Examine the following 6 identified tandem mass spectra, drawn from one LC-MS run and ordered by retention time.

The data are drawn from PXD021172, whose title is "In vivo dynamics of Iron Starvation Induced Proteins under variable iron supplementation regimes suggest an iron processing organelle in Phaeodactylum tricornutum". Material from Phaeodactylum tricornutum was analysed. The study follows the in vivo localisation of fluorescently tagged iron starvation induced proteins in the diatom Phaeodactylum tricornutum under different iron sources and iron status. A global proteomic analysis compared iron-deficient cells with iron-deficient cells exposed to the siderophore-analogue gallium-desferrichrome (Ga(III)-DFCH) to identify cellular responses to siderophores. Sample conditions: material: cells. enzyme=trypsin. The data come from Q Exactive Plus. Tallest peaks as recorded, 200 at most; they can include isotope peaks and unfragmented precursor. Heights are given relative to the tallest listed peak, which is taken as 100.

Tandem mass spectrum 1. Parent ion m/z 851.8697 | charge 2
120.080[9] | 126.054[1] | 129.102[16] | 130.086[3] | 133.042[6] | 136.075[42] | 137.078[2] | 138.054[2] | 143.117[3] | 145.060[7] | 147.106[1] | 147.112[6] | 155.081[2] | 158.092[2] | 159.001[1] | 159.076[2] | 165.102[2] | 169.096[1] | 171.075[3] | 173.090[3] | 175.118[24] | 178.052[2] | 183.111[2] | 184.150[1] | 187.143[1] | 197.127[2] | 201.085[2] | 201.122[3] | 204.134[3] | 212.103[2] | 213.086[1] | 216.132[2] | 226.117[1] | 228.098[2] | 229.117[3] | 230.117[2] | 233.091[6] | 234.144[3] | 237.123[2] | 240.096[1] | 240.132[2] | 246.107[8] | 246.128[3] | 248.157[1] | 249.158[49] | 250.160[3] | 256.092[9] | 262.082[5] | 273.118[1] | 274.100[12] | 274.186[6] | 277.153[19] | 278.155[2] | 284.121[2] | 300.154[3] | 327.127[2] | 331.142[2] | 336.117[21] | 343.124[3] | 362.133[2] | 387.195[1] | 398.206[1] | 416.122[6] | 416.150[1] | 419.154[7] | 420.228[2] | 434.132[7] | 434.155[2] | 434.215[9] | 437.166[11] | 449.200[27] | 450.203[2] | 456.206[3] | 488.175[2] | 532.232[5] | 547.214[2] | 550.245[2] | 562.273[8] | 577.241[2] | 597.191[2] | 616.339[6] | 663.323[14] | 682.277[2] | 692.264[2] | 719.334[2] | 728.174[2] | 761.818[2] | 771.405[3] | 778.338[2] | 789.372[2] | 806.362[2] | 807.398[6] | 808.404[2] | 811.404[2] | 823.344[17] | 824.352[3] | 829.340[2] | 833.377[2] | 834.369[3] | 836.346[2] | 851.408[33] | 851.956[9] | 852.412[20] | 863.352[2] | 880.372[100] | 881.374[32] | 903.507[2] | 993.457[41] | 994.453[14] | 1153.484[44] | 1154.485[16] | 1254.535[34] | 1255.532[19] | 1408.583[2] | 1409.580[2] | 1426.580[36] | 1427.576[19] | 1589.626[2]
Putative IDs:
* IYD[+57.0215]TC[+57.0215]IGC[+57.0215]TQC[+57.0215]VR - 90%
Annotation: y1 +R (175.118) | y2 +V (274.186) | y3 +C[+57.0215] (434.215) | y4 +Q (562.273) | y5 +T (663.323) | y6 +C[+57.0215] (823.344) | y8 +IG (993.457) | y9 +C[+57.0215] (1153.484) | y9^2+ (577.241) | y10 +T (1254.535) | y11 +D[+57.0215] (1426.580) | y12 +Y (1589.626) | b2 +IY (277.153) | b3 +D[+57.0215] (449.200) | b4 +T (550.245) | b7 +C[+57.0215]IG (880.372) | y1-17 (158.092) | y7-17 (863.352) | y11-18 (1408.583) | b4-18 (532.232) | b5-18 (692.264) | a2 (249.158) | int. D[+57.0215]T-28 (246.107) | int. D[+57.0215]T-18 (256.092) | int. TC[+57.0215] (262.082) | int. D[+57.0215]T (274.100) | int. C[+57.0215]IG (331.142) | int. YD[+57.0215] (336.117) | int. D[+57.0215]TC[+57.0215]-18 (416.122) | int. YD[+57.0215]T-18 (419.154) | int. D[+57.0215]TC[+57.0215] (434.132) | int. YD[+57.0215]T (437.166) | int. D[+57.0215]TC[+57.0215]I (547.214) | int. YD[+57.0215]TC[+57.0215] (597.191) | imm C(cam) (133.042) | imm Y (136.075) | imm Y M+1 (137.078) | a2 M+1 (250.160) | b2 M+1 (278.155) | b3 M+1 (450.203) | y6 M+1 (824.352) | b7 M+1 (881.374) | y8 M+1 (994.453) | y9 M+1 (1154.485) | y10 M+1 (1255.532) | y11-18 M+1 (1409.580) | y11 M+1 (1427.576)

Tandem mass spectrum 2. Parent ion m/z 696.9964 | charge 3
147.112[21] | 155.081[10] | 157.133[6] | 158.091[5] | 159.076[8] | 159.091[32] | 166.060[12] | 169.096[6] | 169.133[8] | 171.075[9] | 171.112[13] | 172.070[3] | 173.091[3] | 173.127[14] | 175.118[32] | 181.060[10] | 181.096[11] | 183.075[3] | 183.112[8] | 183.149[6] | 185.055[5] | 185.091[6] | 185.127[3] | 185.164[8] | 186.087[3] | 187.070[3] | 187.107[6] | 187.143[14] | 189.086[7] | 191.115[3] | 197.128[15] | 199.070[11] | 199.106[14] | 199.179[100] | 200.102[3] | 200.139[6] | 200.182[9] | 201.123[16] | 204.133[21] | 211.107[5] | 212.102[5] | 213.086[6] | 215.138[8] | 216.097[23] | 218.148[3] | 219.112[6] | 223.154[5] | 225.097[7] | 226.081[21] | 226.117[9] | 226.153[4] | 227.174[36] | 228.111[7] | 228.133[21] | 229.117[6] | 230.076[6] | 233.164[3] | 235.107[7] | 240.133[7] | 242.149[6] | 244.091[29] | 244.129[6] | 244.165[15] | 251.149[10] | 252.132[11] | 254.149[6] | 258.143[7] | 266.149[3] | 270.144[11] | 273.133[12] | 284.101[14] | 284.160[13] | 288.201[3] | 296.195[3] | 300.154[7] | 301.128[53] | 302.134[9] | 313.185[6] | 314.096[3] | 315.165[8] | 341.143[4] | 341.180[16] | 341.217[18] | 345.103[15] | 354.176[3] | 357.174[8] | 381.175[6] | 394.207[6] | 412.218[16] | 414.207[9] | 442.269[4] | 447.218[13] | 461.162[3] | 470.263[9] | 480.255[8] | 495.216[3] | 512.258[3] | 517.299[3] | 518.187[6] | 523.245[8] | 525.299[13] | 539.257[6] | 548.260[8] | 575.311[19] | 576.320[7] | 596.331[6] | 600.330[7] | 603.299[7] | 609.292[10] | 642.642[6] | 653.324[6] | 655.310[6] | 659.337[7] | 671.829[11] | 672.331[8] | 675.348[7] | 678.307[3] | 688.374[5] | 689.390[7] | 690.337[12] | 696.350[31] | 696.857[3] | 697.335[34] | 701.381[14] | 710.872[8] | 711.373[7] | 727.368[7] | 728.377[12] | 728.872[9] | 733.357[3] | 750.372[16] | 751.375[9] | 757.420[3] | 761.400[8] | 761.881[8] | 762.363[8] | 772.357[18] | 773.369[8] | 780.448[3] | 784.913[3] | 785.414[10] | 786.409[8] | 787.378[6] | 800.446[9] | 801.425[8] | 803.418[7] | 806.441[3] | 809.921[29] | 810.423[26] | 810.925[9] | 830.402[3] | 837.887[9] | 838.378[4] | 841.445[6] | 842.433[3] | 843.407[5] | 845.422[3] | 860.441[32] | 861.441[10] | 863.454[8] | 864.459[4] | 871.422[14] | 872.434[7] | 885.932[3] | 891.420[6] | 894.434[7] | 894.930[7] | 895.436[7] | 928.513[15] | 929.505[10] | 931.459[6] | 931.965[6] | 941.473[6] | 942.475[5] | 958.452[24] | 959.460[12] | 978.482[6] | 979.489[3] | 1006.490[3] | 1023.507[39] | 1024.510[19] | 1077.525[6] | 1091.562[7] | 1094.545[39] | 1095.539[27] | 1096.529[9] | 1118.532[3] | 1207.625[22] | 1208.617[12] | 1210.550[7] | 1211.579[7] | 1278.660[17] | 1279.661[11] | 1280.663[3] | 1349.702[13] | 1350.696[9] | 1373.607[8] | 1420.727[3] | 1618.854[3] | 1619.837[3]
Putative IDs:
* YHLTSIYDHSVYEAFSR as its M+1 isotope - 90%
Annotation: y1 +R (175.118) | y4 +AFS (480.255) | y5 +E (609.292) | y6 +Y (772.357) | y7 +V (871.422) | y8 +S (958.452) | y9^2+ +H (548.260) | y10 +D (1210.550) | y11 +Y (1373.607) | y14^2+ +TSI (837.887) | y15^2+ +L (894.434) | b2 +YH (301.128) | b3 +L (414.207) | y1-17 (158.091) | y9-18^2+ (539.257) | y11-18^2+ (678.307) | a2 (273.133) | b2 M+1 (302.134) | y7 M+1 (872.434) | y15^2+ M+1 (894.930) | y15^2+ M+2 (895.436) | y8 M+1 (959.460)

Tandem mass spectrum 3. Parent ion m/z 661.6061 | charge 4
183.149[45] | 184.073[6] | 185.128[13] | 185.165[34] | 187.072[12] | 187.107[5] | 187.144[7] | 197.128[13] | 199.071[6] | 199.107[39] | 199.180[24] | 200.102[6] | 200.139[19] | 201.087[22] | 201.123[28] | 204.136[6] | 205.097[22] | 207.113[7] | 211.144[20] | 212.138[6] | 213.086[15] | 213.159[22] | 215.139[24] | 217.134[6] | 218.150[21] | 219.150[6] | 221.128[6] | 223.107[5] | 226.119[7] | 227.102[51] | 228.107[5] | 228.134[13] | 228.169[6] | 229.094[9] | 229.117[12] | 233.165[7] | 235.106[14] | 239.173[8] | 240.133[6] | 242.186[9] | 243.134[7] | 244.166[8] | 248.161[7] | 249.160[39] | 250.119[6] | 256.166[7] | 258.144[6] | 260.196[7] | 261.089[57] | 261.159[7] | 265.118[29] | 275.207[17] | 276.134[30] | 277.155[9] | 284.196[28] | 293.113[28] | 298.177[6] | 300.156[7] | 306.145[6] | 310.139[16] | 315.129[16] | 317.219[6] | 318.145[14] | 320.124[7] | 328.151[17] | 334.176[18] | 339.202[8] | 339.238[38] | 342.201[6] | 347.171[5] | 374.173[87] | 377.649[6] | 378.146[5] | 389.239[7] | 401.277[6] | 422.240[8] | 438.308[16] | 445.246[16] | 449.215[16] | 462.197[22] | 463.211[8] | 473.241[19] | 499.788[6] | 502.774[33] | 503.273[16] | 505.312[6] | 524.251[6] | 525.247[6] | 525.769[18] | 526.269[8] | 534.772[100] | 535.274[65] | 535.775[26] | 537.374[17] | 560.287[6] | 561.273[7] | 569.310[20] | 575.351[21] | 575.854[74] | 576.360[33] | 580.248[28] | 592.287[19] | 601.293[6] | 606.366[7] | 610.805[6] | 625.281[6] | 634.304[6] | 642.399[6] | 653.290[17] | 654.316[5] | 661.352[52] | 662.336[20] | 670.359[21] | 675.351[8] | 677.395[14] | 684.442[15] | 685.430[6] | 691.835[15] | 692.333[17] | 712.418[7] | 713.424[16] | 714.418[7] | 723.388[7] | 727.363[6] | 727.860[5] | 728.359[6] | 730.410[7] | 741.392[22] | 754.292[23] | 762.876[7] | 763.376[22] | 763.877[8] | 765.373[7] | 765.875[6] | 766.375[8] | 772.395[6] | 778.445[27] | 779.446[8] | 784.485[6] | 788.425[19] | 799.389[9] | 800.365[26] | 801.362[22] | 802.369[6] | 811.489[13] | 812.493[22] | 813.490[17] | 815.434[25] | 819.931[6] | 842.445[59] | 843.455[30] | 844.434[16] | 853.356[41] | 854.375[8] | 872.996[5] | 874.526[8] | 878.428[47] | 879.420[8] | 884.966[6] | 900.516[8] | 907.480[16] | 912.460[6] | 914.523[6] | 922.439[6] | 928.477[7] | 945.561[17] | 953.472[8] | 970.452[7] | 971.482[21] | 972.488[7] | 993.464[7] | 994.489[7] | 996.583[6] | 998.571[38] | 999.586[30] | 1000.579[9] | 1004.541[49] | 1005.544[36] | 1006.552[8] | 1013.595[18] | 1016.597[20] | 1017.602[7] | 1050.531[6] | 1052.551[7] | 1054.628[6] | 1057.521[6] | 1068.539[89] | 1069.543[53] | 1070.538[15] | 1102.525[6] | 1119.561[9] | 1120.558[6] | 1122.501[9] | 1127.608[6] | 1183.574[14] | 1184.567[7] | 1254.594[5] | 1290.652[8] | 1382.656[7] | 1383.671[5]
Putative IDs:
* LGLYEPIKVVFGAADPETATFM[+15.9949]KK as its M+2 isotope - 99%
Annotation: y2 +KK (275.207) | y3 +M[+15.9949] (422.240) | y4 +F (569.310) | y5 +T (670.359) | y6 +A (741.392) | y7 +T (842.445) | y8 +E (971.482) | y9 +P (1068.539) | y9^2+ (534.772) | y10 +D (1183.574) | y10^2+ (592.287) | y11 +A (1254.594) | y13 +GA (1382.656) | y13^2+ (691.835) | y14^2+ +F (765.373) | y17^2+ +KVV (928.477) | b3 +LGL (284.196) | b8 (914.523) | b9 +V (1013.595) | y4-64 (505.312) | y6-64 (677.395) | y6-18 (723.388) | y7-64 (778.445) | y8-18 (953.472) | y9-64 (1004.541) | y9-18 (1050.531) | y9-64^2+ (502.774) | y9-18^2+ (525.769) | y10-64 (1119.561) | y10-64^2+ (560.287) | y12-18^2+ (654.316) | b9-17 (996.583) | int. GAA (200.102) | int. FGA (276.134) | int. PET-18 (310.139) | int. GAAD (315.129) | int. PET (328.151) | int. GLY (334.176) | int. PIK (339.238) | int. FGAA (347.171) | int. PIKV (438.308) | int. TFM[+15.9949]K (524.251) | int. PIKVV (537.374) | int. PIKVVF (684.442) | y9-64^2+ M+1 (503.273) | y9-18^2+ M+1 (526.269) | y9^2+ M+1 (535.274) | y9^2+ M+2 (535.775) | y13^2+ M+1 (692.333) | y14^2+ M+1 (765.875) | y14^2+ M+2 (766.375) | y7-64 M+1 (779.446) | y7 M+1 (843.455) | y8 M+1 (972.488) | y9-64 M+1 (1005.544) | y9-64 M+2 (1006.552) | y9 M+1 (1069.543) | y9 M+2 (1070.538) | y10-64 M+1 (1120.558) | y13 M+1 (1383.671)

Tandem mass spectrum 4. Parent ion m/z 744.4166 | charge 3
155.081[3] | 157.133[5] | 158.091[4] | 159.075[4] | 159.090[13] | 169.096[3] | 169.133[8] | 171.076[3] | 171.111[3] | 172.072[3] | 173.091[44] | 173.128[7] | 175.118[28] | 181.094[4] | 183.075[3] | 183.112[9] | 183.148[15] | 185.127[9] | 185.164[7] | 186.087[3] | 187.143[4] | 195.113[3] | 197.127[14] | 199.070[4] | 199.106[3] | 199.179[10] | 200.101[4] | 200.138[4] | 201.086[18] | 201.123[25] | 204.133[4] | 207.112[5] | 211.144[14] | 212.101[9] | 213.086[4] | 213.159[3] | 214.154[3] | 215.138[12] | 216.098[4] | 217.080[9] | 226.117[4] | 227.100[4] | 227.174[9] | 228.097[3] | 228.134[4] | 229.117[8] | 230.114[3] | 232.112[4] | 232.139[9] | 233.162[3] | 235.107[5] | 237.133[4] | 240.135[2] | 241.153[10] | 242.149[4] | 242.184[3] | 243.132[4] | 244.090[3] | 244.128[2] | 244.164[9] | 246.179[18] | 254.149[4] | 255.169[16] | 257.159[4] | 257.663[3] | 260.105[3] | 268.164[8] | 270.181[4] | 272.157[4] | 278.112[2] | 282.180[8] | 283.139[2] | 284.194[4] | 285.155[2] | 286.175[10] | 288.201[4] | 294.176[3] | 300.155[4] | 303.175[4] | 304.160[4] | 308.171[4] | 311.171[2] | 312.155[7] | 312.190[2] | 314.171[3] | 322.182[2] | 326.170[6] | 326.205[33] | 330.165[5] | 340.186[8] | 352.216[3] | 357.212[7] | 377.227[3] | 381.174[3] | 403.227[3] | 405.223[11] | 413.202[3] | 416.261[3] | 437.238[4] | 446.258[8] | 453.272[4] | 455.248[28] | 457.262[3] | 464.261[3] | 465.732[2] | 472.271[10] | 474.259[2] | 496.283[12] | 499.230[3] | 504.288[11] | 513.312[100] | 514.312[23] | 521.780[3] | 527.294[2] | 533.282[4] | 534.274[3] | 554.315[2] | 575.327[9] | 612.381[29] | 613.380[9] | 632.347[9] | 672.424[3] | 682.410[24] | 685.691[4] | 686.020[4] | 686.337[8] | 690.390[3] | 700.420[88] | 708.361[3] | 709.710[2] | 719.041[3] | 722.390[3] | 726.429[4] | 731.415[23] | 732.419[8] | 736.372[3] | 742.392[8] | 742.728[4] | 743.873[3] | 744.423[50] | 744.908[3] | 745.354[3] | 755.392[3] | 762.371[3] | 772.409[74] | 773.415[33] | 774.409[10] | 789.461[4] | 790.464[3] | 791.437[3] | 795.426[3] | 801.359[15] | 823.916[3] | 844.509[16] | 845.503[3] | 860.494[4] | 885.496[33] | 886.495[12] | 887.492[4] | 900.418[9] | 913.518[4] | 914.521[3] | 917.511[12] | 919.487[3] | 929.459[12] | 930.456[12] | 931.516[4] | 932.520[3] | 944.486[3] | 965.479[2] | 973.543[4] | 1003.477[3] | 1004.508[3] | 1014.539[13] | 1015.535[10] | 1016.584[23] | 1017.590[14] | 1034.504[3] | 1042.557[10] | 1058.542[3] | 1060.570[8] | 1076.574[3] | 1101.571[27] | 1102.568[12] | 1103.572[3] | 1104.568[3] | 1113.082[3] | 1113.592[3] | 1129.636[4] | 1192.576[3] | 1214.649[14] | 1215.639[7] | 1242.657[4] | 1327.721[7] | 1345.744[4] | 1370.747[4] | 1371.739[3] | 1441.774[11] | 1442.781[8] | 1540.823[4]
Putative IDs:
* TAIPVAHVAGVLSEIC[+57.0215]VPLAGR as its M+1 isotope - 99%
Annotation: y1 +R (175.118) | y2 +G (232.139) | y3 +A (303.175) | y4 +L (416.261) | y5 +P (513.312) | y5^2+ (257.159) | y6 +V (612.381) | y7 +C[+57.0215] (772.409) | y8 +I (885.496) | y9 +E (1014.539) | y10 +S (1101.571) | y11 +L (1214.649) | y13 +GV (1370.747) | y14 +A (1441.774) | b2 +TA (173.091) | b3 +I (286.175) | b7 (690.390) | b8 +V (789.461) | b9 +A (860.494) | b10 +G (917.511) | b11 +V (1016.584) | b14 +LSE (1345.744) | y1-17 (158.091) | y5-17 (496.283) | y7-17 (755.392) | b2-18 (155.081) | b3-18 (268.164) | b14-18 (1327.721) | int. VAG (228.134) | int. LAG (242.149) | int. GVL (270.181) | int. AIP (282.180) | int. VAH (308.171) | int. LSE-18 (312.155) | int. LSE (330.165) | int. GVLS (357.212) | int. PVAH (405.223) | int. PVAHV (504.288) | int. PVAHVA (575.327) | y5^2+ M+1 (257.663) | y5 M+1 (514.312) | y6 M+1 (613.380) | y7 M+1 (773.415) | b8 M+1 (790.464) | y8 M+1 (886.495) | y8 M+2 (887.492) | y9 M+1 (1015.535) | b11 M+1 (1017.590) | y10 M+1 (1102.568) | y10 M+2 (1103.572) | y10 M+3 (1104.568) | y13 M+1 (1371.739) | y14 M+1 (1442.781)

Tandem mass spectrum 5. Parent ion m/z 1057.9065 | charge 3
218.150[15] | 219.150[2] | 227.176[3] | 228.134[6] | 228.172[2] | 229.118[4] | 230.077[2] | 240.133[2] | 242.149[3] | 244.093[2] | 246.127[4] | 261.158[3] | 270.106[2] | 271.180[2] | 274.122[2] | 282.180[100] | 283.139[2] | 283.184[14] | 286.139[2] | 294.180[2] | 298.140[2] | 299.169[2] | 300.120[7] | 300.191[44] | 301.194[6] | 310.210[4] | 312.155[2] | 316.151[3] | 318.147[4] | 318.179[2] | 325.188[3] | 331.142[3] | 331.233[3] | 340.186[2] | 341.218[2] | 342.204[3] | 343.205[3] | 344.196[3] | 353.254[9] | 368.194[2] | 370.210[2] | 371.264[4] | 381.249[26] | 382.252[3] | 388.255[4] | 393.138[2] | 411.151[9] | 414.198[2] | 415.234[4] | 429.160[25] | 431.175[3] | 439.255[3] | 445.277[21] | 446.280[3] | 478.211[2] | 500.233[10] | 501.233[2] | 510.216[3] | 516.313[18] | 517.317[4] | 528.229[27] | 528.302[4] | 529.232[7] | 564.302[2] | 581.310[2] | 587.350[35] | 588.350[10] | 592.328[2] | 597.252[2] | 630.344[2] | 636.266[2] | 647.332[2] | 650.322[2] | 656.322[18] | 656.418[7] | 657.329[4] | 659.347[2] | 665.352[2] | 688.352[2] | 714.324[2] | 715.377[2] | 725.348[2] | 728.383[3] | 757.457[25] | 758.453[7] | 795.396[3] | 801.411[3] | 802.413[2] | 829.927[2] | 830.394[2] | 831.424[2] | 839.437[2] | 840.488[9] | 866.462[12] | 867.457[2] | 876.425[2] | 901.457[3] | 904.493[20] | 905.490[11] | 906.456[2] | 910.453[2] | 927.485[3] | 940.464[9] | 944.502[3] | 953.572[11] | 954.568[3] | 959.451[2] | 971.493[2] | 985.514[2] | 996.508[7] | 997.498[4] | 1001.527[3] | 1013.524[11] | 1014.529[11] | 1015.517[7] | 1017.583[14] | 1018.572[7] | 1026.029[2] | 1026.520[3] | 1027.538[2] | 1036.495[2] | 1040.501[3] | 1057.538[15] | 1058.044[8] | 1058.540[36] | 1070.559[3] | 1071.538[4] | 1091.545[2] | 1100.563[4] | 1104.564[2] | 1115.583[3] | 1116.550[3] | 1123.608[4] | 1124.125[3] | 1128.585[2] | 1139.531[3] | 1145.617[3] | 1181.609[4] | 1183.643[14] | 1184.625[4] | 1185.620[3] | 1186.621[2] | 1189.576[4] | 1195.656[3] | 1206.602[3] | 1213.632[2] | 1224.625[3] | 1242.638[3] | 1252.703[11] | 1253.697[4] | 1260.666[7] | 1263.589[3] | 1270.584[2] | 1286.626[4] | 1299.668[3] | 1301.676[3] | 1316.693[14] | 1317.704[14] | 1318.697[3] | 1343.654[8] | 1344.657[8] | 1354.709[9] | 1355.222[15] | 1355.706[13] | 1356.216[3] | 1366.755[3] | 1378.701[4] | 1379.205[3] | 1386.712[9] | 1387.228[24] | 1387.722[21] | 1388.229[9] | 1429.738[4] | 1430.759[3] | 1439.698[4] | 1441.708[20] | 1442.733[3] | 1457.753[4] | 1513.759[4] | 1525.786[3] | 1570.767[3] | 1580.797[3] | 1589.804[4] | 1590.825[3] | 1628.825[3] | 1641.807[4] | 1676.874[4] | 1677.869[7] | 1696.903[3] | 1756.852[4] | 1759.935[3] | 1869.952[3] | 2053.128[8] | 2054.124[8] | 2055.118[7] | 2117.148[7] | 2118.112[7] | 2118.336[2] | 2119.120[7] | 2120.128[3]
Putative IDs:
* VISVPDSEVKPIFGIC[+57.0215]LGNQLM[+15.9949]GIAAGGIAK as its M+1 isotope - 98%
Annotation: y2 +AK (218.150) | y3 +I (331.233) | y4 +G (388.255) | y5 +G (445.277) | y6 +A (516.313) | y7 +A (587.350) | y7^2+ (294.180) | y9 +GI (757.457) | y10 +M[+15.9949] (904.493) | y11 +L (1017.583) | y12 +Q (1145.617) | y13^2+ +N (630.344) | y14 +G (1316.693) | y16 +C[+57.0215]L (1589.804) | y18 +GI (1759.935) | y21 +PIF (2117.148) | y27^2+ (1386.712) | b3 +VIS (300.191) | b19^2+ (1013.524) | y8-17^2+ (342.204) | y10-64 (840.488) | y11-64 (953.572) | y13-17 (1242.638) | y14-64 (1252.703) | y14-17 (1299.668) | y21-64 (2053.128) | b3-18 (282.180) | b4-18 (381.249) | b26-18^2+ (1354.709) | int. GGI (228.134) | int. VK (228.172) | int. EV (229.118) | int. QL (242.149) | int. IC[+57.0215]-28 (246.127) | int. IF (261.158) | int. IC[+57.0215] (274.122) | int. SEV-18 (298.140) | int. AGGI (299.169) | int. PDS (300.120) | int. VPD (312.155) | int. SEV (316.151) | int. LM[+15.9949]G (318.147) | int. IFG (318.179) | int. GIC[+57.0215] (331.142) | int. PIFG (415.234) | int. PDSE (429.160) | int. DSEV (431.175) | int. FGIC[+57.0215] (478.211) | int. PDSEV (528.229) | int. PDSEVK (656.322) | int. PIFGIC[+57.0215] (688.352) | y2 M+1 (219.150) | b3-18 M+1 (283.184) | b3 M+1 (301.194) | b4-18 M+1 (382.252) | y5 M+1 (446.280) | y6 M+1 (517.317) | int. PDSEV M+1 (529.232) | y7 M+1 (588.350) | int. PDSEVK M+1 (657.329) | y10 M+1 (905.490) | y11-64 M+1 (954.568) | y14-64 M+1 (1253.697) | y14 M+1 (1317.704) | y14 M+2 (1318.697) | b26-18^2+ M+1 (1355.222) | y21-64 M+1 (2054.124) | y21-64 M+2 (2055.118)

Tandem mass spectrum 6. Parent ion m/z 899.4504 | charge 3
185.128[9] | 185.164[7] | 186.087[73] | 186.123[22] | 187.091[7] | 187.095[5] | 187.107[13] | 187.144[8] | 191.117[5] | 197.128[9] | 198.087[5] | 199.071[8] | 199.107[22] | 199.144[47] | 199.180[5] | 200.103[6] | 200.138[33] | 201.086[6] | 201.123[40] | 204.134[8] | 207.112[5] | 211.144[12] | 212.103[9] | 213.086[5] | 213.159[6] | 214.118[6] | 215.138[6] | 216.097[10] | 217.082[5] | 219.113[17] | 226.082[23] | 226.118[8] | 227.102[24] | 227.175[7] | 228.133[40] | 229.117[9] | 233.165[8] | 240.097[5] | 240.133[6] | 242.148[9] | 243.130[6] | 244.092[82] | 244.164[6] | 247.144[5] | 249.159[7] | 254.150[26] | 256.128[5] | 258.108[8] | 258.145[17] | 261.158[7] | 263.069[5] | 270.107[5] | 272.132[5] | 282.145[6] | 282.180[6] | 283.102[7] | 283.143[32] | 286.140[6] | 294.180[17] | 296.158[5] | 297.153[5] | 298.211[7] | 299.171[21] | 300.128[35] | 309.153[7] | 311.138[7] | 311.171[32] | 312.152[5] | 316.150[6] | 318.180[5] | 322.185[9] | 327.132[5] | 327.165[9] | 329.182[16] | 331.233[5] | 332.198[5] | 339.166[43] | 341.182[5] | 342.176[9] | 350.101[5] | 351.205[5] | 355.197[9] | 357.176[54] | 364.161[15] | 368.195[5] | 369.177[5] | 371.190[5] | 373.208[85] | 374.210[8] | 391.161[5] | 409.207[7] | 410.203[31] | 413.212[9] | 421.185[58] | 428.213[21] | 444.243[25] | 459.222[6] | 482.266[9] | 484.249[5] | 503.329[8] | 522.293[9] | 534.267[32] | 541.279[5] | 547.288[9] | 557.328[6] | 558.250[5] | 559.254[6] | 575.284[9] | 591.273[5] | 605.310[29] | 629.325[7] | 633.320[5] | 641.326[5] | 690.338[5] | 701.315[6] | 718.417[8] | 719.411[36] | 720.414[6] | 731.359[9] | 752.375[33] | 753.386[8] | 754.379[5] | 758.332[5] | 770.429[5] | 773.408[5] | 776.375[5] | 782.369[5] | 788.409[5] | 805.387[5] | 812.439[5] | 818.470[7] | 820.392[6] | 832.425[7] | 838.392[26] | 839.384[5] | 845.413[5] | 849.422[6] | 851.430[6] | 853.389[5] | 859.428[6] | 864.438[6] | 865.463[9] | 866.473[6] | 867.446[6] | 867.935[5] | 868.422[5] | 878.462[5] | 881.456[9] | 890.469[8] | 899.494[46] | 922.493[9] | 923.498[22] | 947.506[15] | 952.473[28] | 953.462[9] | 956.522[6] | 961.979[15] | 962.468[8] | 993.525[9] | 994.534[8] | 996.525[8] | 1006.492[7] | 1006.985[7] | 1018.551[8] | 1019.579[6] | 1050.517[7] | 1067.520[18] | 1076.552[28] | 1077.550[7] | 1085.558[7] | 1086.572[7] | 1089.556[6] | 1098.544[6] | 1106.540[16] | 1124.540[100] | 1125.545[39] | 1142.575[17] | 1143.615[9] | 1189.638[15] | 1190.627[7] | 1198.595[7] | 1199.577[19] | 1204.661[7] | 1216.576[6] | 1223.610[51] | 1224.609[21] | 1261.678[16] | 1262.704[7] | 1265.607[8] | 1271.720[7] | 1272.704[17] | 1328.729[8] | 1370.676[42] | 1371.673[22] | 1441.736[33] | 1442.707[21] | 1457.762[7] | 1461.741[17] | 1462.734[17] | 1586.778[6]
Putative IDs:
* NANIASIYDFEEGKFYYILAPEK as its M+1 isotope - 90%
Annotation: y3 +PEK (373.208) | y3^2+ (187.107) | y4 +A (444.243) | y5 +L (557.328) | y8 +YYI (996.525) | y9 +F (1143.615) | y10 +K (1271.720) | y11 +G (1328.729) | y12 +E (1457.762) | y13 +E (1586.778) | y14^2+ +F (867.446) | y16^2+ +YD (1006.492) | y18^2+ +SI (1106.540) | y20^2+ +IA (1198.595) | b2 +NA (186.087) | b3 +N (300.128) | b4 +I (413.212) | b5 +A (484.249) | b9 (962.468) | y2-18 (258.145) | y3-18 (355.197) | b3-17 (283.102) | a3 (272.132) | b2 M+1 (187.091) | y3 M+1 (374.210) | y16^2+ M+1 (1006.985)